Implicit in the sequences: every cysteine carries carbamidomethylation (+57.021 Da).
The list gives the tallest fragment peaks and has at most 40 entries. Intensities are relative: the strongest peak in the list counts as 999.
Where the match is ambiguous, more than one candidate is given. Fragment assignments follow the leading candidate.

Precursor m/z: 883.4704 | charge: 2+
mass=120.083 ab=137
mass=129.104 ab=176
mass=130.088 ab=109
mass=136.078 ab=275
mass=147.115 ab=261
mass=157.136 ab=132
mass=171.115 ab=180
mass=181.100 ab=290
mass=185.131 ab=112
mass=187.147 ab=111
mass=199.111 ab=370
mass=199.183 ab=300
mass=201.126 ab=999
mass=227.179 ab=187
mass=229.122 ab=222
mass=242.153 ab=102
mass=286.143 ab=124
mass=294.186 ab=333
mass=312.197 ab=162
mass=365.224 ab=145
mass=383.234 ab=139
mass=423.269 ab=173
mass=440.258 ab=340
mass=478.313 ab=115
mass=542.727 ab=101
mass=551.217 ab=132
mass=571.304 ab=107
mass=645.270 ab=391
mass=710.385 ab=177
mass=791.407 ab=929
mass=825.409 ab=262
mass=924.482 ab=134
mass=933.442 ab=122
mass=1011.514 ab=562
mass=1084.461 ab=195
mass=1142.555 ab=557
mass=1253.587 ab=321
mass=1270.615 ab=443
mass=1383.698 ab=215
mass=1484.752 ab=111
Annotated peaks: 147.115 y1 +K | 423.269 y3 +YL | 710.385 y6 +TAD | 825.409 y7 +D | 924.482 y8 +V | 1011.514 y9 +S | 1142.555 y10 +M | 1270.615 y11 +Q | 1383.698 y12 +I | 1484.752 y13 +T | 791.407 y14++ +P | 185.131 b2 +IA | 383.234 b4 +PT | 129.104 y1-H2O | 130.088 y1-NH3 | 1253.587 y11-NH3 | 365.224 b4-H2O | 478.313 b5-H2O | 157.136 a2 | 171.115 internal-PT-CO | 181.100 internal-PT-H2O | 199.111 internal-PT | 242.153 internal-IQ | 294.186 internal-PTI-H2O | 312.197 internal-PTI | 440.258 internal-PTIQ | 136.078 immonium Y
Assignment: IAPTIQMSVDTADYLK
Confidence: almost certain, 99%
PTMs: none
Formula: C78H128N18O26S
Mass error: +16.7 ppm
Share of listed intensity explained: 69%
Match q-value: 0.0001
Observed mass: 1764.926 Da

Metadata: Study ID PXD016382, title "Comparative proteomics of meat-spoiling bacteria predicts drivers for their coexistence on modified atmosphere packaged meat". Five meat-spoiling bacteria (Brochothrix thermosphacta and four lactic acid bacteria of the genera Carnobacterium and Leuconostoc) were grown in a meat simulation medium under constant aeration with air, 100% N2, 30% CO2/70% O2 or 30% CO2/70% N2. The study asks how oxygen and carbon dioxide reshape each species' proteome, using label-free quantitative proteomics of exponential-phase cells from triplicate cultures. Recorded for this sample: material: bacterial cells; medium: meat simulation medium; time: exponential growth phase. Cleaved with trypsin. Instrument: Q Exactive HF-X, HCD.